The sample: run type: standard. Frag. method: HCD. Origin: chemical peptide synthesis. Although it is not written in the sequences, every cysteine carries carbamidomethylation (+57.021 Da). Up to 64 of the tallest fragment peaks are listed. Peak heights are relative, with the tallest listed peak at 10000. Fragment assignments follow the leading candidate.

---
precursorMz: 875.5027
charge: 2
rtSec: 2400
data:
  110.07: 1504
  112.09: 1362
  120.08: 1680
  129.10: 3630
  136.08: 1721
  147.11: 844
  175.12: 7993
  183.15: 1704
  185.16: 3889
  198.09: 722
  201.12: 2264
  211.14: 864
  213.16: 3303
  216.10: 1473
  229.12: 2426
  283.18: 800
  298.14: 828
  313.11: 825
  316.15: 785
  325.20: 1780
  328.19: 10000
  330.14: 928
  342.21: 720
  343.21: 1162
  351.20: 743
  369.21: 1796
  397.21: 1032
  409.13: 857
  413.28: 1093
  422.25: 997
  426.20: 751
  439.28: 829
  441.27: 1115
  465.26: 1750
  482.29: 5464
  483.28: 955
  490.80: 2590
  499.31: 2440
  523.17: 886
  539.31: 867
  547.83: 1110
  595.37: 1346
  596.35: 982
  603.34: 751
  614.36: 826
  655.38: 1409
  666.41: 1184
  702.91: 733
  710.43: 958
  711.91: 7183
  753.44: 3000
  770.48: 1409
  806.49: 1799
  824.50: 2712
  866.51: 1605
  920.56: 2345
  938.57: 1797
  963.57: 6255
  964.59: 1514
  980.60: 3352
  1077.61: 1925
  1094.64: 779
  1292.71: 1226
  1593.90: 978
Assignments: 175.12 y1 | 499.31 y4 | 770.48 y7 | 980.60 y9 | 490.80 y9^2+ | 1094.64 y10 | 547.83 y10^2+ | 655.38 y12^2+ | 711.91 y13^2+ | 213.16 b2 | 328.19 b3 | 441.27 b4 | 482.29 y4-17 | 595.37 y5-17 | 666.41 y6-17 | 753.44 y7-17 | 963.57 y9-17 | 1077.61 y10-17 | 539.31 y10-17^2+ | 603.34 y11-17^2+ | 1292.71 y12-17 | 702.91 y13-18^2+ | 185.16 a2 | 413.28 a4 | 866.51 p-18^2+ | 183.15 internal-PI-28 | 198.09 internal-SQ-18 | 201.12 internal-LS | 211.14 internal-PI | 216.10 internal-SQ | 229.12 internal-LD | 298.14 internal-DLS-18 | 316.15 internal-DLS | 325.20 internal-PAR | 330.14 internal-SQN | 369.21 internal-PISA | 112.09 immonium R-17
Possible identities: {"VLDLSQNPISAIPARR": 0.99}
Formula: C76H132N24O23 | Explained intensity: 71% | Cleavages seen: 8 of 15 | Precursor neutral mass: 1748.991 Da | Stretches of unproven order: V1-L2, S5-Q6, P8-I9, S10-I12, P13-R15